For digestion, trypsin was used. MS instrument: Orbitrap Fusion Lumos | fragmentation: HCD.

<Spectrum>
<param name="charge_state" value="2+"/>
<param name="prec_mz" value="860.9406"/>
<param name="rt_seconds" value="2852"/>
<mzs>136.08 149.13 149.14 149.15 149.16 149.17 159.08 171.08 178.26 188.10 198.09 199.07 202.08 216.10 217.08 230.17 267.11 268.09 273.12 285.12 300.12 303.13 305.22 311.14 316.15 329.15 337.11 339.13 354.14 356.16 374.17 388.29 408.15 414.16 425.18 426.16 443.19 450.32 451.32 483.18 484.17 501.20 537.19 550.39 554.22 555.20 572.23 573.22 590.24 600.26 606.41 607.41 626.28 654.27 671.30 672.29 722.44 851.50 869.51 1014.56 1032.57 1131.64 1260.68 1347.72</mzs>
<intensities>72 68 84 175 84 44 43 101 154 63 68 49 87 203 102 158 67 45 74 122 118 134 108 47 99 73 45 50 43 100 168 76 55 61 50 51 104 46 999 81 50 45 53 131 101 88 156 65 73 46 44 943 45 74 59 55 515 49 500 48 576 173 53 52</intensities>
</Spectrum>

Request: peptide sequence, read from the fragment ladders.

Neutral mass 1719.867 Da (precursor m/z 860.9406, 2+).

y ladder from the C-terminus, baseline water + proton = 19.018:
y1 451.32: +432.30 = K(+304.21)
y2 550.39: +99.07 = V
y3 607.41: +57.02 = G
y4 722.44: +115.03 = D
y5 869.51: +147.07 = F
y6 1032.57: +163.06 = Y
y7 1131.64: +99.07 = V
y8 1260.68: +129.04 = E
y9 1347.72: +87.04 = S
What remains between the final y ion and the whole peptide (MH+)? 373.15 = an unread stretch

Starting from a proton (1.007), the b series reads from the N-terminus:
b2 159.08: +158.07 = possibly A + S, or G + T
b3 273.12: +114.04 = N
b4 374.17: +101.05 = T
b6 590.24: +216.07 = possibly D + T, or E + S

Combined: {158.07}NTSEVYFDGVK[TMTpro]. These steps give only the mass of each gap.

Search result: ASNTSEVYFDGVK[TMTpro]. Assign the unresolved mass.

AS weighs 158.069, for the gap of 158.07.
The whole peptide comes to 1719.864 Da, against 1719.867 measured.

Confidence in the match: secure, 99%
Interpreted peaks: Imm-Y = 136.08, b2 = 159.08, internal-NT-CO = 188.10, internal-NT-H2O = 198.09, internal-SE-H2O = 199.07, internal-SN = 202.08, internal-NT = 216.10, internal-SE = 217.08, b3 = 273.12, internal-SNT-H2O = 285.12, internal-SNT = 303.13, cleaved tag = 305.22, internal-YF = 311.14, internal-SEV = 316.15, b4-H2O = 356.16, b4 = 374.17, internal-YFD = 426.16, b5-H2O = 443.19, y1 = 451.32, internal-YFDG = 483.18, y2 = 550.39, b6-H2O = 572.23, b6-NH3 = 573.22, b6 = 590.24, y3 = 607.41, b7-H2O = 671.30, b7-NH3 = 672.29, y4 = 722.44, y5-H2O = 851.50, y5 = 869.51, y6-H2O = 1014.56, y6 = 1032.57, y7 = 1131.64, y8 = 1260.68, y9 = 1347.72